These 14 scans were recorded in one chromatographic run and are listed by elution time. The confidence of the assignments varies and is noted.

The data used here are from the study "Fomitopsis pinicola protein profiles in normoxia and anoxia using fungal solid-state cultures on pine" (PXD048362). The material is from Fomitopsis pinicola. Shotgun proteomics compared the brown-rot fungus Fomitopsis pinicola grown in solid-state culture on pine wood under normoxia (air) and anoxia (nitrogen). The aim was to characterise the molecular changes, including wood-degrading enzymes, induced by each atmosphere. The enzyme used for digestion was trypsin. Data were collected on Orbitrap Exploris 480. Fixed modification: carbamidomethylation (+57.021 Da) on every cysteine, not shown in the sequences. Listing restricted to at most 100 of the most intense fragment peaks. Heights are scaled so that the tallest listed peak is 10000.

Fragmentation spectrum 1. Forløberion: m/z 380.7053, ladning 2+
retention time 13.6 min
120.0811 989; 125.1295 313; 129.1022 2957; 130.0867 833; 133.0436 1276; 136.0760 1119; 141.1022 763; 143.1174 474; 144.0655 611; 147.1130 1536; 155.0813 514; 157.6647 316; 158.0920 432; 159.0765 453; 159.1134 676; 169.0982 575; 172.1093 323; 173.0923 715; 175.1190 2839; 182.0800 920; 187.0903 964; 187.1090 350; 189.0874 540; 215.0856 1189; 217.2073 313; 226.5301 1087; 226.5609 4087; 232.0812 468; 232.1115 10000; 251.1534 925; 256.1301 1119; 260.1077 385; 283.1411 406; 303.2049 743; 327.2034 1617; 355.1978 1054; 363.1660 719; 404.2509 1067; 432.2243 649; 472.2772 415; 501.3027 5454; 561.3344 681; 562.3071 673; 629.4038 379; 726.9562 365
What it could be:
  CVPTGVK (fairly high)
Monoisotopic mass: 759.3949 Da
Precursor neutral mass: 759.396 Da
Annotated peaks:
129.1022	y1-H2O
130.0867	y1-NH3
133.0436	a1
147.1130	y1
159.0765	int TG
232.1115	a2
251.1534	y5²⁺
256.1301	int PTG
260.1077	b2
303.2049	y3
355.1978	int VPTG
404.2509	y4
501.3027	y5

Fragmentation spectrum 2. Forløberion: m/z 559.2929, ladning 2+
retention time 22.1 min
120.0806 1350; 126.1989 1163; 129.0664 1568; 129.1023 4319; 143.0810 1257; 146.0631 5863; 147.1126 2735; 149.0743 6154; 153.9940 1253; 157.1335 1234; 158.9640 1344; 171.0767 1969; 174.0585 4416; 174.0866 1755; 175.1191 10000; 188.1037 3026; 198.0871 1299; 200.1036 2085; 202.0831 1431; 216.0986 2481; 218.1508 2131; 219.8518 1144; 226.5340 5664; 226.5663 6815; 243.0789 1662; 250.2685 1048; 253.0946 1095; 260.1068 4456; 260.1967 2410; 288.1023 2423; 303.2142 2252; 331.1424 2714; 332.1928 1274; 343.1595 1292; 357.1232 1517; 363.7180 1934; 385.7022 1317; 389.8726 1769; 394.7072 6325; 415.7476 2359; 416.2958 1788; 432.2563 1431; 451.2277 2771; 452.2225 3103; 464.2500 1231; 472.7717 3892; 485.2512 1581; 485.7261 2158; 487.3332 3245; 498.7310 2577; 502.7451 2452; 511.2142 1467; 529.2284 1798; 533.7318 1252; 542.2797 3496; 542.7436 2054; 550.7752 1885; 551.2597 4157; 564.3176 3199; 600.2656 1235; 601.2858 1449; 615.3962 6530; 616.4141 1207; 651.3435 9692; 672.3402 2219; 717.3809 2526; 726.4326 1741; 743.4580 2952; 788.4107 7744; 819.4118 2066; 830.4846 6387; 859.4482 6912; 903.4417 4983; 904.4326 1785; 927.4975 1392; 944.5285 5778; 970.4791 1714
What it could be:
  [Acetyl]-MNSQQALKR (high)
Monoisotopic mass: 1116.5710 Da
Precursor neutral mass: 1116.571 Da
Annotated peaks:
146.0631	a1
174.0585	b1
175.1191	y1
260.1068	a2
288.1023	b2
303.2142	y2
357.1232	b3-H2O
363.7180	y6-NH3²⁺
415.7476	y7²⁺
416.2958	y3
464.2500	y8-NH3²⁺
472.7717	y8²⁺
487.3332	y4
550.7752	precursor-NH3²⁺
615.3962	y5
726.4326	y6-NH3
743.4580	y6
830.4846	y7
927.4975	y8-NH3
944.5285	y8

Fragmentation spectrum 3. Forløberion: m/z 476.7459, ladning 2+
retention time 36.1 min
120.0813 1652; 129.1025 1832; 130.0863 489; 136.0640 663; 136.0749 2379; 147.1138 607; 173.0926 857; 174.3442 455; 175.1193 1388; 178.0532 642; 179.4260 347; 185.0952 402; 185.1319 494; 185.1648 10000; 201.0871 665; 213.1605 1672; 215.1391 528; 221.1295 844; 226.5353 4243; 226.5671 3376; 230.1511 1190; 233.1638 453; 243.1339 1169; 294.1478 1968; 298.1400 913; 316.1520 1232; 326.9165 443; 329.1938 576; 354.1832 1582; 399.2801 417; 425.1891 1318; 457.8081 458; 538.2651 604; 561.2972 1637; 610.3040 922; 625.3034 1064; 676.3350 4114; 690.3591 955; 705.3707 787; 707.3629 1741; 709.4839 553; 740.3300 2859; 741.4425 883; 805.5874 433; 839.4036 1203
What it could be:
  LVDSLMM[Oxidation]K (fairly high)
Monoisotopic mass: 951.4769 Da
Precursor neutral mass: 951.477 Da
Annotated peaks:
129.1025	y1-H2O
130.0863	y1-NH3
147.1138	y1
185.1648	a2
213.1605	b2
230.1511	y2-CH4SO
294.1478	y2
298.1400	int DSL-H2O
316.1520	int DSL
425.1891	y3
538.2651	y4
625.3034	y5
676.3350	y6-CH4SO
740.3300	y6
839.4036	y7

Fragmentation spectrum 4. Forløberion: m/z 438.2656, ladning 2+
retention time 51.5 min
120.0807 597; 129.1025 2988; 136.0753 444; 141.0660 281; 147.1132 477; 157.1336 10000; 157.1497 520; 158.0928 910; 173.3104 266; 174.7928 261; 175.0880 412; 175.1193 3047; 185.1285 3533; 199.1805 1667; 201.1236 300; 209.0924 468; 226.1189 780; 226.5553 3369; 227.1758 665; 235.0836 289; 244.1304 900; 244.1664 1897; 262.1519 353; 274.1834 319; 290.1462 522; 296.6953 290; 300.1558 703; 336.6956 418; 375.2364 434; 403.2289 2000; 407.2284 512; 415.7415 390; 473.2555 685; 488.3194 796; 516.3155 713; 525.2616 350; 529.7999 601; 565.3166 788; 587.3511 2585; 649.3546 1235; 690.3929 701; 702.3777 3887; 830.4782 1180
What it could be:
  LLLEYPK (fairly high)
Monoisotopic mass: 874.5164 Da
Precursor neutral mass: 874.517 Da
Annotated peaks:
129.1025	y1-H2O
136.0753	imm(Y)
147.1132	y1
199.1805	a2
227.1758	b2
244.1664	y2
407.2284	y3
649.3546	y5
Further peaks fit a co-eluting peptide: ALAIDKDALLDR [z=3] - y1 175.1193, b2 185.1285, y2 290.1462, y3 403.2289, y4 516.3155, y5 587.3511, y6 702.3777, y7 830.4782

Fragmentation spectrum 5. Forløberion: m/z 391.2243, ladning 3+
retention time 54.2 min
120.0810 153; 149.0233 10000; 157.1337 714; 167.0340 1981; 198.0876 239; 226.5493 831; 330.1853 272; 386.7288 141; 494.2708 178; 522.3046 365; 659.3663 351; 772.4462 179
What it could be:
  AIGSALHSLFR (fairly high)
Monoisotopic mass: 1170.6509 Da
Precursor neutral mass: 1170.651 Da
Annotated peaks:
120.0810	imm(F)
157.1337	a2
330.1853	y5²⁺
386.7288	y6²⁺
494.2708	y9²⁺
522.3046	y4
659.3663	y5
772.4462	y6

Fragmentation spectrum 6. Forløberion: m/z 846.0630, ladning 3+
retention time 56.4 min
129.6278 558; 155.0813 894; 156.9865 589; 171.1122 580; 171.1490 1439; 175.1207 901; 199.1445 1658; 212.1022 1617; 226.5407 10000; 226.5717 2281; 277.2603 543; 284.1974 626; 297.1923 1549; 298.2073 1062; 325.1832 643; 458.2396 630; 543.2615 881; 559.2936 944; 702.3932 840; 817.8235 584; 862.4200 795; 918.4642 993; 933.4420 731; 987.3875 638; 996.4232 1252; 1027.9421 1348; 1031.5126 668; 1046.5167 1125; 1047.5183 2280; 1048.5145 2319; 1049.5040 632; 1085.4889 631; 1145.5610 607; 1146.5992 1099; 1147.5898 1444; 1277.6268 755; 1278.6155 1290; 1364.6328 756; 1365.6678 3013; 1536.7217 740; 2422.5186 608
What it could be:
  VVVALGDYM[Oxidation]NVECHACVGGTNVR (fairly high)
Monoisotopic mass: 2535.1668 Da
Precursor neutral mass: 2535.167 Da
Annotated peaks:
171.1490	a2
175.1207	y1
199.1445	b2
298.2073	b3
702.3932	y7
862.4200	y8
933.4420	y9
1027.9421	y18²⁺

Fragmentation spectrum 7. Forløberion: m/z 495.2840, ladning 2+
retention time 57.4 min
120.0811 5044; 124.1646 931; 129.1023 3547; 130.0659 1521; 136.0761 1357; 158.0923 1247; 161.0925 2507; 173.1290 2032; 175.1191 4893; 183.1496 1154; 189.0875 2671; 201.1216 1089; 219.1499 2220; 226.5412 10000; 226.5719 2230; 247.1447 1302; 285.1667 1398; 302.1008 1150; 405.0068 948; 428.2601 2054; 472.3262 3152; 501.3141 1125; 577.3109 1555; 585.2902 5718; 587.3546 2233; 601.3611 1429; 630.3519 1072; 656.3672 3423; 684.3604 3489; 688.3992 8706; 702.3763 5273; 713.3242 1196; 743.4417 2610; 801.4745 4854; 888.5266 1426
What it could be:
  TSLSELIAR (high)
Monoisotopic mass: 988.5553 Da
Precursor neutral mass: 988.553 Da
Annotated peaks:
158.0923	y1-NH3
161.0925	a2
175.1191	y1
189.0875	b2
472.3262	y4
601.3611	y5
688.3992	y6
801.4745	y7
888.5266	y8

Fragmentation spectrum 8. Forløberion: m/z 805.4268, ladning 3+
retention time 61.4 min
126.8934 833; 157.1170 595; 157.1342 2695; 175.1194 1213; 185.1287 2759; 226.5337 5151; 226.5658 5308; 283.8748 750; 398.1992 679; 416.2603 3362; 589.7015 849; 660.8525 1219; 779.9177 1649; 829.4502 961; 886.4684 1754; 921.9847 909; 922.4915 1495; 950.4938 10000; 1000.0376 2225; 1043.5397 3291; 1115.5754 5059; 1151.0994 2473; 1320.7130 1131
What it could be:
  IAGSSVGANVEETGRVLSVGDGIAR (fairly high)
Monoisotopic mass: 2413.2561 Da
Precursor neutral mass: 2413.259 Da
Annotated peaks:
157.1342	a2
175.1194	y1
185.1287	b2
398.1992	b5-H2O
416.2603	y4
779.9177	y15²⁺
829.4502	y16²⁺
886.4684	y17²⁺
921.9847	y18²⁺
922.4915	y18²⁺ iso1
950.4938	y19²⁺
1000.0376	y20²⁺
1043.5397	y21²⁺
1115.5754	y23²⁺
1151.0994	y24²⁺

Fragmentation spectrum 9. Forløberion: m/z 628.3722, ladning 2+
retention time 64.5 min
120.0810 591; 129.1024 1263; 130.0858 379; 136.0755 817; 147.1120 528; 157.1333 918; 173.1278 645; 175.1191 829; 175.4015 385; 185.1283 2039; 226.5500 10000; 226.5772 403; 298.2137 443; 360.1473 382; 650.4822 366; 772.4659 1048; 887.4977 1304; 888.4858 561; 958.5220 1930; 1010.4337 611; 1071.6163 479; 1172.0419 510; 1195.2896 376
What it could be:
  LALADAQTLAIR (fairly high)
Monoisotopic mass: 1254.7296 Da
Precursor neutral mass: 1254.730 Da
Annotated peaks:
157.1333	a2
175.1191	y1
185.1283	b2
298.2137	b3
772.4659	y7
887.4977	y8
958.5220	y9
1071.6163	y10

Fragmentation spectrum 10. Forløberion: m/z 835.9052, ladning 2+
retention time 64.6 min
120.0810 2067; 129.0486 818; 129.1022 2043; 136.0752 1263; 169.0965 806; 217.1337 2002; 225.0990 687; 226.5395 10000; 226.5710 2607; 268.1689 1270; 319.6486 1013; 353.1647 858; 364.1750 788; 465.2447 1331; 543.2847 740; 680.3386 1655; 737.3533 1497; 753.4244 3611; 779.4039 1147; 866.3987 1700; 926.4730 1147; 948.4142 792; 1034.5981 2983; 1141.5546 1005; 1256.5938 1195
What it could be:
  ATLEDSGAFVSQFGNK (fairly high)
Monoisotopic mass: 1669.7948 Da
Precursor neutral mass: 1669.796 Da
Annotated peaks:
120.0810	imm(F)
129.1022	y1-H2O
268.1689	b3-H2O
465.2447	y4
680.3386	y6
779.4039	y7
926.4730	y8
1141.5546	y11
1256.5938	y12

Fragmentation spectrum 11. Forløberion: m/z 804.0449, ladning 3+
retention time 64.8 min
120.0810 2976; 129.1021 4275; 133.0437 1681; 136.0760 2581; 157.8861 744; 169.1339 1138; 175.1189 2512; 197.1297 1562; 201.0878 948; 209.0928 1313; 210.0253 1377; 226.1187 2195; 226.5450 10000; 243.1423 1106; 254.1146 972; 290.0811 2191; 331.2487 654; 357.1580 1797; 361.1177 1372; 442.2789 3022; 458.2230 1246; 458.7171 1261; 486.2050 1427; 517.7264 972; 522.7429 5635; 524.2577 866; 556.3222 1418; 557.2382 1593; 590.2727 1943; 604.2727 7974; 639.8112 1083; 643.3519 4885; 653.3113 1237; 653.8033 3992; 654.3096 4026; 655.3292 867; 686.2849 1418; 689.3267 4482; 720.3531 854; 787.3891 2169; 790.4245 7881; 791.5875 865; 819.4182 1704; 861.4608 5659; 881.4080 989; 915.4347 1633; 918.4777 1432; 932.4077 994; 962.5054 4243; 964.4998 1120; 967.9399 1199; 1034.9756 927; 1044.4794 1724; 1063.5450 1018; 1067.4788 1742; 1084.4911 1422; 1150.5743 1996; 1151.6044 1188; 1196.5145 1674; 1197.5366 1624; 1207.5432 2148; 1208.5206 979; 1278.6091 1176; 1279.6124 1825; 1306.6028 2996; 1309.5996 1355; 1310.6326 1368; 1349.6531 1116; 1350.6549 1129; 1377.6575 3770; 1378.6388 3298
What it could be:
  NKTEEQENKLEADVEEFAMR (fairly high)
Monoisotopic mass: 2409.1118 Da
Precursor neutral mass: 2409.113 Da
Annotated peaks:
120.0810	imm(F)
175.1189	y1
226.1187	b2-NH3
243.1423	b2
357.1580	b6-NH3²⁺
524.2577	y4
653.3113	y5
881.4080	y7
1044.4794	b18-NH3²⁺
1067.4788	y9
1084.4911	y18²⁺
1196.5145	y10
1309.5996	y11

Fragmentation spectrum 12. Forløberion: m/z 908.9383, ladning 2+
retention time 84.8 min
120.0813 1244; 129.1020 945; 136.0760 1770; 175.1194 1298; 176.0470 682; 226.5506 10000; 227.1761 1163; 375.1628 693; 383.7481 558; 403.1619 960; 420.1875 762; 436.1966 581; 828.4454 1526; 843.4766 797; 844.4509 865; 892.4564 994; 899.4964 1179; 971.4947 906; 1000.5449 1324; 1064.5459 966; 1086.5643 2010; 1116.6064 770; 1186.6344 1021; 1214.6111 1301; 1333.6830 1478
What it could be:
  QQYFWTAASLADIM[Oxidation]R (fairly high)
Monoisotopic mass: 1815.8614 Da
Precursor neutral mass: 1815.862 Da
Annotated peaks:
120.0813	imm(F)
136.0760	imm(Y)
175.1194	y1
403.1619	b3-NH3
420.1875	b3
892.4564	y8
899.4964	y9-CH4SO
1000.5449	y10-CH4SO
1064.5459	y10
1333.6830	y12-CH4SO

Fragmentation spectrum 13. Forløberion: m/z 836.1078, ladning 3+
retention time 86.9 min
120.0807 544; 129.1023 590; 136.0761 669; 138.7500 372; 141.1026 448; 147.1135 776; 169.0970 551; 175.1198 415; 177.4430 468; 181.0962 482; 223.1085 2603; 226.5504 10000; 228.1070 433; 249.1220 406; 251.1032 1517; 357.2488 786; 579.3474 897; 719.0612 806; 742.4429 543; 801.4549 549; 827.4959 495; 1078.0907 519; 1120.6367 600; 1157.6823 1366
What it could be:
  SYTPATNTTSPLDPSKFIDLPLK (low)
Precursor neutral mass: 2505.302 Da
Annotated peaks:
120.0807	imm(F)
129.1023	y1-H2O
136.0761	imm(Y)
147.1135	y1
223.1085	a2
251.1032	b2
357.2488	y3
579.3474	y10²⁺
719.0612	y20³⁺
827.4959	y7-H2O
1078.0907	y20²⁺
1157.6823	y10

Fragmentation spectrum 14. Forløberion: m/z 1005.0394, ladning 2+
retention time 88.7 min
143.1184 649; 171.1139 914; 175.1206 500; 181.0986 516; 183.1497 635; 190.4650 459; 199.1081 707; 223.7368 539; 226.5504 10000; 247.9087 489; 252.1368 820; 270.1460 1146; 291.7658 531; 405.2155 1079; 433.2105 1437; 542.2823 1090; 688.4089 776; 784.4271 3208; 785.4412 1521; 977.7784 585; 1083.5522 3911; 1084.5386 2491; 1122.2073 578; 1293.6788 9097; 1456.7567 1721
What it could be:
  GILPTAYPIPSDGPGGDLLR (fairly high)
Monoisotopic mass: 2008.0629 Da
Precursor neutral mass: 2008.064 Da
Annotated peaks:
143.1184	a2
171.1139	b2
175.1206	y1
181.0986	int PT-H2O
199.1081	int PT
252.1368	int PTA-H2O
270.1460	int PTA
433.2105	int PTAY
542.2823	y11²⁺
784.4271	y8
1083.5522	y11
1293.6788	y13
1456.7567	y14